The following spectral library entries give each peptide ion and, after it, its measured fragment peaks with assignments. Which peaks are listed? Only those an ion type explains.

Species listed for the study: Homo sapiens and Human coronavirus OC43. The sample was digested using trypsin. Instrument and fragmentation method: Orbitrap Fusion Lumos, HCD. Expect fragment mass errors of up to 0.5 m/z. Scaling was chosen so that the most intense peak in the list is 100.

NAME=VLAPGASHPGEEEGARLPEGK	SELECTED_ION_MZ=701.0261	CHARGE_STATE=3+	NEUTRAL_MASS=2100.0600
185.2 <29> [a2]
204.2 <9> [y2]
213.2 <41> [b2]
284.2 <8> [b3]
414.3 <4> [y8^2]
438.3 <2> [b5]
479.0 <2> [y9^2]
607.0 <100> [y18^3]
630.7 <36> [y19^3]
685.2 <28> [y13^2]
797.0 <5> [y15^2]
836.7 <4> [b17^2]
861.4 <24> [y17^2]
945.1 <33> [y19^2]
1001.7 <4> [y20^2]
1368.7 <13> [y13]
Estimated confidence: very high, 99%